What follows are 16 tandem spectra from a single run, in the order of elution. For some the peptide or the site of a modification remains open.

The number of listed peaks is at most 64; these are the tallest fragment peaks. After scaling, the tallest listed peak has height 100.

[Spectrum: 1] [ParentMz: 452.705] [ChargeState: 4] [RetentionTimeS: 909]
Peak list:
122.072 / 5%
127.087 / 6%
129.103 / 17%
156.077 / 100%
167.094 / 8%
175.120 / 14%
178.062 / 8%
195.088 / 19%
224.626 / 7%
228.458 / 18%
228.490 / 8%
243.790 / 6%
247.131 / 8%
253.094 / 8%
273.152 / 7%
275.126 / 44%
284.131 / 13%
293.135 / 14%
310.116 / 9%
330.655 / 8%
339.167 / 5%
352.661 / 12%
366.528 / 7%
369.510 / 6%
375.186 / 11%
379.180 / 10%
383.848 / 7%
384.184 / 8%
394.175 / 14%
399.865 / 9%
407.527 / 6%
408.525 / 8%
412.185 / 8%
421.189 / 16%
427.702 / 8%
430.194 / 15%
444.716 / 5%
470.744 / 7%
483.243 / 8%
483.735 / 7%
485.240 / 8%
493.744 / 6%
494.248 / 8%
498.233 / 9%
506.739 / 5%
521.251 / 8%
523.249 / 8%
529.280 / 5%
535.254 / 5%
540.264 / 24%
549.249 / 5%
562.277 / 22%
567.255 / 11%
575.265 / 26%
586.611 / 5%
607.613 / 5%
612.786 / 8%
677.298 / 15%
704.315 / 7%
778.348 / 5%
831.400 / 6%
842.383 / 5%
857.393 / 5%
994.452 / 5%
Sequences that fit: no confident match

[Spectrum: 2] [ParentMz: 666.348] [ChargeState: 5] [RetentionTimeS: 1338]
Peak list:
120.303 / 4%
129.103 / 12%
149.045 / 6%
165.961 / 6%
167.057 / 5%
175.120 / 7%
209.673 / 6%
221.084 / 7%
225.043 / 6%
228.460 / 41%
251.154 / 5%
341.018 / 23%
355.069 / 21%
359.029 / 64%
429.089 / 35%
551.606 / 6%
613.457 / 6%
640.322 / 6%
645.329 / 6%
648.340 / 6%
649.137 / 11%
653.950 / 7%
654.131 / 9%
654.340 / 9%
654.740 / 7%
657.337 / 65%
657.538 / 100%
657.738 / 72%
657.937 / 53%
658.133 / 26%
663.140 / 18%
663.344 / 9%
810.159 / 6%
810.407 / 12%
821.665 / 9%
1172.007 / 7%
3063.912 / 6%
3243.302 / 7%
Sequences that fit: unassigned

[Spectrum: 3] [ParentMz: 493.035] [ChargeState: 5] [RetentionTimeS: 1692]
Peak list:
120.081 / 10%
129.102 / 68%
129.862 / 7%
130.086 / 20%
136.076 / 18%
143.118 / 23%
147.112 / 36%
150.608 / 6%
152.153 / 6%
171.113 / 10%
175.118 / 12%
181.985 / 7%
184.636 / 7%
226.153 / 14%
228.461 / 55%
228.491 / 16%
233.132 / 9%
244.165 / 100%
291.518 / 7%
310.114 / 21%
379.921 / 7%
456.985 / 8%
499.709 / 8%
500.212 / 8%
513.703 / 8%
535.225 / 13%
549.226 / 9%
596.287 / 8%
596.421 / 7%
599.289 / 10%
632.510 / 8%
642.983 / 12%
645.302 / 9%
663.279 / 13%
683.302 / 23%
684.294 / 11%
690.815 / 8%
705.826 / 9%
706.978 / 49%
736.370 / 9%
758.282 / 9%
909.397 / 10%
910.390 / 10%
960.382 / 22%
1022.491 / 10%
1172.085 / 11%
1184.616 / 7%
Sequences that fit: unknown

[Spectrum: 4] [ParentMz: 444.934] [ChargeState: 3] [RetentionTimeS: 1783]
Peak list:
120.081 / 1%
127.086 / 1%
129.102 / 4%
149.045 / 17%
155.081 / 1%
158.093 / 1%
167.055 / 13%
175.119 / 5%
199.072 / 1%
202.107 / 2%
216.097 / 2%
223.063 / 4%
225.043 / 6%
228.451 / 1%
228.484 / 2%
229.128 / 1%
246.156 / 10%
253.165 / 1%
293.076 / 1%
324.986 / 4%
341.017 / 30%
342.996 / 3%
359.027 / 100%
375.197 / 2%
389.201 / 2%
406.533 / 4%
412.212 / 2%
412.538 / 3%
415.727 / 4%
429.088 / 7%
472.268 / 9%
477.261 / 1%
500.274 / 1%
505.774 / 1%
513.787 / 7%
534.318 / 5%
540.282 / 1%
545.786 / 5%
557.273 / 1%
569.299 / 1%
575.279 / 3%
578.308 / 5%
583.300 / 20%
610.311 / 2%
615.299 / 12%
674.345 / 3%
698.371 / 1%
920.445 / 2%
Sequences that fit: none found

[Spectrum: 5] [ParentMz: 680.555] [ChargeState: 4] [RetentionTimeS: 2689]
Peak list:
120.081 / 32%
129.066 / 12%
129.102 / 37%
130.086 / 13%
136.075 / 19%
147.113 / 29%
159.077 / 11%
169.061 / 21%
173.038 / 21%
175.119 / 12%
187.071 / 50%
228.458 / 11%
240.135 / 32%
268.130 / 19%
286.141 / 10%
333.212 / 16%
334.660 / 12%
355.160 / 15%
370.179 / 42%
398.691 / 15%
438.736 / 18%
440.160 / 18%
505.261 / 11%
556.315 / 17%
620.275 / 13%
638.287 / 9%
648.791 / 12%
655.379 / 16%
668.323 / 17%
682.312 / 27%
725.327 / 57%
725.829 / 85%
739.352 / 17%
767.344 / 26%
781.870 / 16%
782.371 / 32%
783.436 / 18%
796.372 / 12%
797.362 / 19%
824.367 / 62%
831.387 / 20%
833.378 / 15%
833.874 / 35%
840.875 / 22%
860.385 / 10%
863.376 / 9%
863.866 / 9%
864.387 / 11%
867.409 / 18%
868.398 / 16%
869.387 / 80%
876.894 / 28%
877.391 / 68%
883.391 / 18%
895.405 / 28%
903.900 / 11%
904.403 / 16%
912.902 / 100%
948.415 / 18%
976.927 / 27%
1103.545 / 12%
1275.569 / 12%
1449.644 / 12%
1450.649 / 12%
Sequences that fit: no confident match

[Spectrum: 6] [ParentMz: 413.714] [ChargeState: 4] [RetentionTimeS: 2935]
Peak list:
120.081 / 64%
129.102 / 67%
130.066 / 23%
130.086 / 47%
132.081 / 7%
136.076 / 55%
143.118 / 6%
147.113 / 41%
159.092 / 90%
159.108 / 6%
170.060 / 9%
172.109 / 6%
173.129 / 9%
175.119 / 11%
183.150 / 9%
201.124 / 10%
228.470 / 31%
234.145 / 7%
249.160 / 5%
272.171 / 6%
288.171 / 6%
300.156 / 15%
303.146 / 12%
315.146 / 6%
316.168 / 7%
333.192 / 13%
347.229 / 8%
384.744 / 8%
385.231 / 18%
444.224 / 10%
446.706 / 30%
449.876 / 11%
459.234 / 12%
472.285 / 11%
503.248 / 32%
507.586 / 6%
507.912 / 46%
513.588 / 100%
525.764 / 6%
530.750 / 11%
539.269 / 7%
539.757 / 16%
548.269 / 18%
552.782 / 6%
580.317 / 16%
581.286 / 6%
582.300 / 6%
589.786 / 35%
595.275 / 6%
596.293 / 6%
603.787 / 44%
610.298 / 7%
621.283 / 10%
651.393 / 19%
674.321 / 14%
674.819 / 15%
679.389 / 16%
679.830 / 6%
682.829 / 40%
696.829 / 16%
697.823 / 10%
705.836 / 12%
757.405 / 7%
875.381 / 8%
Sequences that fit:
#1 LYRWDRDVSQWK [very strong]
Modified residues: none | Bonds covered: 8 of 11 | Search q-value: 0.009 | Protein: E3 SUMO-protein ligase RanBP2 (RANBP2, P49792)
Peaks accounted for:
y(1)	147.11
y(2)	333.19
y(9)^2	610.30
y(10)^3	459.23
y(11)^3	513.59
b(7)^2	503.25
b(8)^2	552.78
b(9)^2	596.29
y(1)-18	129.10
y(1)-17	130.09
y(2)-17	316.17
y(3)-17	444.22
y(10)-17^2	679.83
a(2)	249.16
immonium Y	136.08
immonium W	159.09

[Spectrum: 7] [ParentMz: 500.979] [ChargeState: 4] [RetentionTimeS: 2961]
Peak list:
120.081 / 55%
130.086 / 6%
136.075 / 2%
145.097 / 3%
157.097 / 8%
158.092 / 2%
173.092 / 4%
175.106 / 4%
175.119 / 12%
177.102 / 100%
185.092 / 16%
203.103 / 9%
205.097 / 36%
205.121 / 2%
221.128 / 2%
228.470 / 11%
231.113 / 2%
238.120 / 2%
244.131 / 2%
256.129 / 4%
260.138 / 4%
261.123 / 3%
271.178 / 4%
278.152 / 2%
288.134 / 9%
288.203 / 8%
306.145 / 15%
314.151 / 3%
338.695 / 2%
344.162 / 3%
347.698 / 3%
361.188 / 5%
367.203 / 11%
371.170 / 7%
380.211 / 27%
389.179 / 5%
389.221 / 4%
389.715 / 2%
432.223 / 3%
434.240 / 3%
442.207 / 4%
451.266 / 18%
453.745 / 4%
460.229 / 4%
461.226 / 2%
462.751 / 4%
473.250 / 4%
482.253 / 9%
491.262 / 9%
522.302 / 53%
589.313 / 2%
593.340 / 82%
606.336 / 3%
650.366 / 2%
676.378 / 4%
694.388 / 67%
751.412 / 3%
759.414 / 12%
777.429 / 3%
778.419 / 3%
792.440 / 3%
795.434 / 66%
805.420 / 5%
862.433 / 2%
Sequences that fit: unknown
Some peaks fit a peptide that may have been co-isolated: GFTTAAYLR, 2+, precursor 500.27. Ions: y(1) 175.12, b(2) 205.10, y(2) 288.20, b(3) 306.15, y(3) 451.27, y(4) 522.30, y(5) 593.34, y(6) 694.39, y(7) 795.43

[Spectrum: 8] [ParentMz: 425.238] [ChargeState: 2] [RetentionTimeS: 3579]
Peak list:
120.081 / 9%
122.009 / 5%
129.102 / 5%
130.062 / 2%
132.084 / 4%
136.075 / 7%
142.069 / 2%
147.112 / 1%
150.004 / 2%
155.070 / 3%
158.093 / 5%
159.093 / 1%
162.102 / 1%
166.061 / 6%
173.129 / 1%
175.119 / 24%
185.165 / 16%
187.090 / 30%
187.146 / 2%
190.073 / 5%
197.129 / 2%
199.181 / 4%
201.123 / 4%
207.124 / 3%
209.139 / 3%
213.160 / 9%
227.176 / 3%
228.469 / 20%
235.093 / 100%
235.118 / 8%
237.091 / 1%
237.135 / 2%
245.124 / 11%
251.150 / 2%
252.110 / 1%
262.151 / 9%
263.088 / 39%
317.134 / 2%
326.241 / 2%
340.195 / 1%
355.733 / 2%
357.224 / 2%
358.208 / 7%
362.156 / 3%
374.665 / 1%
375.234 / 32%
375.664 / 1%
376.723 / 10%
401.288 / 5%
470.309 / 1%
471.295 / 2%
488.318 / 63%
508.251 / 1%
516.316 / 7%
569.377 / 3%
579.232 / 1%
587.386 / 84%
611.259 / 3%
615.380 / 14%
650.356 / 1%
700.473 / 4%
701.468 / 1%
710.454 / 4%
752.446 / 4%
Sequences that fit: none found

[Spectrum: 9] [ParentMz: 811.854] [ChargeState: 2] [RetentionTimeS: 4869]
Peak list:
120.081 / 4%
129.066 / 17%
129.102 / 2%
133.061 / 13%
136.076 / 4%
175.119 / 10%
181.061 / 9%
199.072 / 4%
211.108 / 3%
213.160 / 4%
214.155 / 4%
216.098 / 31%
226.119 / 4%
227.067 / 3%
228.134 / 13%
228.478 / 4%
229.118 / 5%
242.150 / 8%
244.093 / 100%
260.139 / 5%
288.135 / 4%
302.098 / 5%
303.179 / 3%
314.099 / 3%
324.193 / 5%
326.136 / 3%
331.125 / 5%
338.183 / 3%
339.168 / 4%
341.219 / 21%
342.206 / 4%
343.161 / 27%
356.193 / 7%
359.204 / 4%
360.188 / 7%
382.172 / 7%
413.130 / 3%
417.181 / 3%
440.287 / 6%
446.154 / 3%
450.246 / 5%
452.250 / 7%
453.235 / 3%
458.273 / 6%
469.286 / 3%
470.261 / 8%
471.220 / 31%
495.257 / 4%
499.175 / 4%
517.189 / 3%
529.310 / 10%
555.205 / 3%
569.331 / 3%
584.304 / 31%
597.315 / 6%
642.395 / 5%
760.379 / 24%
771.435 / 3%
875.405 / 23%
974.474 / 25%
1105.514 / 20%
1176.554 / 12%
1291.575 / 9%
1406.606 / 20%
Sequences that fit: no confident match

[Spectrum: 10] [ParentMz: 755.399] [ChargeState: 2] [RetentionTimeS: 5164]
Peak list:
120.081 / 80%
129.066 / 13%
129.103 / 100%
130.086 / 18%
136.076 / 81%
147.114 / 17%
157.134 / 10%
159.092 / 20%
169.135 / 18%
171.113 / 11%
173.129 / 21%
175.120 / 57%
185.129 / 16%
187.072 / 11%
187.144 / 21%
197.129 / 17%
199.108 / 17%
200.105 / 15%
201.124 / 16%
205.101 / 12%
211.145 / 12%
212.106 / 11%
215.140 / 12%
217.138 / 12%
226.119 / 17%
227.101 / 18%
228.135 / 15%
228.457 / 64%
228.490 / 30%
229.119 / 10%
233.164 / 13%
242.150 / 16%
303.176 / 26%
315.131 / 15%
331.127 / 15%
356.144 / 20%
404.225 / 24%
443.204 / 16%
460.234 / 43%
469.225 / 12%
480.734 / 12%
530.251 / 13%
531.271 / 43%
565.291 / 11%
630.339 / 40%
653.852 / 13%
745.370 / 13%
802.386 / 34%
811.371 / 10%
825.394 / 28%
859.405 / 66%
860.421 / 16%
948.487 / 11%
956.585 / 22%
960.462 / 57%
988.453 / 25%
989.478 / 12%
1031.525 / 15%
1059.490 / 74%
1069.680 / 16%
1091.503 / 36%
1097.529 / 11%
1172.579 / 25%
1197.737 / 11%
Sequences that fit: unknown

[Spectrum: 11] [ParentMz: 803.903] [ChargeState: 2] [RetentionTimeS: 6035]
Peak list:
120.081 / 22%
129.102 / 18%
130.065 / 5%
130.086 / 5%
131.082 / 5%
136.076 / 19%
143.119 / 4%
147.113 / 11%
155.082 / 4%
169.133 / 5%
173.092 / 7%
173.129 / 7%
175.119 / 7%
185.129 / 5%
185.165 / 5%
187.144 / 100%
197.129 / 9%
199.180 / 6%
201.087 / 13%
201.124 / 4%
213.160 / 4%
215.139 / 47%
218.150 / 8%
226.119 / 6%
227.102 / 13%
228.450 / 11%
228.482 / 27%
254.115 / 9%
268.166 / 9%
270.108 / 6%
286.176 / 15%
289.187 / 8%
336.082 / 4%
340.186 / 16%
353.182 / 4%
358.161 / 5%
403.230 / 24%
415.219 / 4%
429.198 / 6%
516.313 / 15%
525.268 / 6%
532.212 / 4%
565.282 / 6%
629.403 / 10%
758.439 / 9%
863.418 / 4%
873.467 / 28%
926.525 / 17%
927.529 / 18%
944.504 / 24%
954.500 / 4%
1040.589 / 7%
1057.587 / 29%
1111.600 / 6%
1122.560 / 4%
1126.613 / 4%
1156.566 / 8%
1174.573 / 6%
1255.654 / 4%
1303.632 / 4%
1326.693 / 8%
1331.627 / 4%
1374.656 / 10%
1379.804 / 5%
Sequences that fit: unidentified

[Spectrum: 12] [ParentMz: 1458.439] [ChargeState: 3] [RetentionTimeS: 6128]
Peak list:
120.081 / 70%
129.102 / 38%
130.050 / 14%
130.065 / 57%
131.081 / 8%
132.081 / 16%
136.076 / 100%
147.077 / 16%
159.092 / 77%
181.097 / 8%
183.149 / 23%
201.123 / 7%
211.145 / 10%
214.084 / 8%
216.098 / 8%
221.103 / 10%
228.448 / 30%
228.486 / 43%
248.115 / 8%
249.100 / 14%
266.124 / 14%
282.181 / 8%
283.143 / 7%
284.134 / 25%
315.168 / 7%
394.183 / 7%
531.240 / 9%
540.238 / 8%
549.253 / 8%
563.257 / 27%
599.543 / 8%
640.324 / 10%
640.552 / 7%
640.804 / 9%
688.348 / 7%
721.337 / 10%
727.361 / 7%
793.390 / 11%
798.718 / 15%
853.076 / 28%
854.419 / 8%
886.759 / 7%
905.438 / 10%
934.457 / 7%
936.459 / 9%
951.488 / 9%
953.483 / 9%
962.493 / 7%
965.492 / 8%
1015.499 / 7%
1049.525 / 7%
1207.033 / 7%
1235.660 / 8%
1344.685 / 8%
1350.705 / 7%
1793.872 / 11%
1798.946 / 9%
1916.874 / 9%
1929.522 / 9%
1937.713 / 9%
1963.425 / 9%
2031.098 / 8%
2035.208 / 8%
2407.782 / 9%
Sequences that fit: no reliable match

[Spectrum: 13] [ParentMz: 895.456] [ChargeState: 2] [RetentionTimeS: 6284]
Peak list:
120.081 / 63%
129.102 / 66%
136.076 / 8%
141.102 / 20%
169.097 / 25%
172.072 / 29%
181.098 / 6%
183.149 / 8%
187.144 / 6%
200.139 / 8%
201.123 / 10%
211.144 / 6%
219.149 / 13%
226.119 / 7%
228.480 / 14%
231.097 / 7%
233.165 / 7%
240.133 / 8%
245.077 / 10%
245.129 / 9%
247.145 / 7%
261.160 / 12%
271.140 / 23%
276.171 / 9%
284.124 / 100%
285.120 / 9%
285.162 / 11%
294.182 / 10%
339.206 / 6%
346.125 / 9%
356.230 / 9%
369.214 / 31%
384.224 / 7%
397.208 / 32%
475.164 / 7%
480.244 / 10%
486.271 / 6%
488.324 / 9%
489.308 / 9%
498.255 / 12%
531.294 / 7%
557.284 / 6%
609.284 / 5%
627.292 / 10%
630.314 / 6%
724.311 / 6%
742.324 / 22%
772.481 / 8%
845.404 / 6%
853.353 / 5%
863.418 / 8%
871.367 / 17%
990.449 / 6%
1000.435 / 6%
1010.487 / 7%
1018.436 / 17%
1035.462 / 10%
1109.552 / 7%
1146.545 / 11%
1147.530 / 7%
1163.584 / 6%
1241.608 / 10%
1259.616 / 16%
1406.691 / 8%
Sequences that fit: not identified

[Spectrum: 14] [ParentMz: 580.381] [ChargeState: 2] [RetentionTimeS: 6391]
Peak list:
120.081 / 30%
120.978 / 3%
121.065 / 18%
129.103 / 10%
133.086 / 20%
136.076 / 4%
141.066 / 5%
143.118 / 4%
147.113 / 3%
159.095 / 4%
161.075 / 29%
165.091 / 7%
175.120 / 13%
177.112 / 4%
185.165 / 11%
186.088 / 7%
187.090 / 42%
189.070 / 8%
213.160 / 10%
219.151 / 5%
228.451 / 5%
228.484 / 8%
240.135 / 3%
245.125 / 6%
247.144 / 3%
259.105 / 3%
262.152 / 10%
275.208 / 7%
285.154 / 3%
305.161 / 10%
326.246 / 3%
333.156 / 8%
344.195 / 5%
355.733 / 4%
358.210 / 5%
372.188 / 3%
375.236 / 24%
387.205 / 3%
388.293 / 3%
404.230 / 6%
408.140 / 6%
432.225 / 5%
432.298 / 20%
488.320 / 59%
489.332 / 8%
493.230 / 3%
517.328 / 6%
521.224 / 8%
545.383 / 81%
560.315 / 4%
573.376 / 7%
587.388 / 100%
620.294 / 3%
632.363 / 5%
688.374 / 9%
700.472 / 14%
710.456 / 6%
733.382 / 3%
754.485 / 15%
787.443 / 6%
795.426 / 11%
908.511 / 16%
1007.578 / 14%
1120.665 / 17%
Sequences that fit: unknown
Some peaks fit a peptide that may have been co-isolated: GMGGAFVLVLYDEIKK, 3+, precursor 580.65. Ions: y(1) 147.11, b(2) 189.07, y(2) 275.21, y(3) 388.29, y(5) 632.36, y(6) 795.43, y(7) 908.51, y(8) 1007.58, y(9) 1120.67

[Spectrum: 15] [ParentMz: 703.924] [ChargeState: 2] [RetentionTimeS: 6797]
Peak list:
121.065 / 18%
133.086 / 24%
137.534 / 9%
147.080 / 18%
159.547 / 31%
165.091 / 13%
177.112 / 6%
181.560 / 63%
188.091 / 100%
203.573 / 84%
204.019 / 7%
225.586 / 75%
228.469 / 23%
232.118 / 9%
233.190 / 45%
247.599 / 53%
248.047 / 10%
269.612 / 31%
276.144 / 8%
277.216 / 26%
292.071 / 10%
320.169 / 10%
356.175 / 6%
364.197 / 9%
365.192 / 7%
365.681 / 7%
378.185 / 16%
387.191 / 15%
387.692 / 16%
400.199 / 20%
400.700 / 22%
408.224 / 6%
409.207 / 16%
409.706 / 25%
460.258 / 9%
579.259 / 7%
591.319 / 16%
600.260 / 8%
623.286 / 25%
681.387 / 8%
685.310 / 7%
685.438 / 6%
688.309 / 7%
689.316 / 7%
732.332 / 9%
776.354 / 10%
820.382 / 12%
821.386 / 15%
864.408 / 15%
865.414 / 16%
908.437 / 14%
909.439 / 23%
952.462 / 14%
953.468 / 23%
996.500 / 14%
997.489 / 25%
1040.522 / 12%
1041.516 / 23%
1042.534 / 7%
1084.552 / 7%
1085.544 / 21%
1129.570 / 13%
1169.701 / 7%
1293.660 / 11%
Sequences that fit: none found

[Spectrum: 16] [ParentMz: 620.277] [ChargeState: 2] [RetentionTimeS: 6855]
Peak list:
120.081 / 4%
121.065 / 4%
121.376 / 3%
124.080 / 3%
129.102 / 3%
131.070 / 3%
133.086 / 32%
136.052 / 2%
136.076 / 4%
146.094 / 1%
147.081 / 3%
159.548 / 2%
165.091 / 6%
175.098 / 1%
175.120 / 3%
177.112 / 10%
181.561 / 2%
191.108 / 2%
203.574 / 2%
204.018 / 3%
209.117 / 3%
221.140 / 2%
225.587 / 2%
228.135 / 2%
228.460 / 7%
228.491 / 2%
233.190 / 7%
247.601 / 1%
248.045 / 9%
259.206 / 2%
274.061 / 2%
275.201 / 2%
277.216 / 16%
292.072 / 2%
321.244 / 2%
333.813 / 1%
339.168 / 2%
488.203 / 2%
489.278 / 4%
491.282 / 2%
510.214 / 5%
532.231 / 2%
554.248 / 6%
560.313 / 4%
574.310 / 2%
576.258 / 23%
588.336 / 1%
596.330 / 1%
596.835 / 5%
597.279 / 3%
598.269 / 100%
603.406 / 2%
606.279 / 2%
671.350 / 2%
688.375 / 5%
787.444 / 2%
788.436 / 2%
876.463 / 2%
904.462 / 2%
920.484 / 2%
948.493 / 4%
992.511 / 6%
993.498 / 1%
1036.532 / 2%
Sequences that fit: no peptide assigned

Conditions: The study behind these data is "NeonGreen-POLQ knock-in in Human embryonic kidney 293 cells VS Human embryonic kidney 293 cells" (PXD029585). Biological source: Homo sapiens. Recorded for this sample: strain: HEK-293T; material: nuclear extract; extract: mNeonGreen-Trap immunoprecipitation. The sample was digested using trypsin. Measured on Orbitrap Exploris 480 (HCD).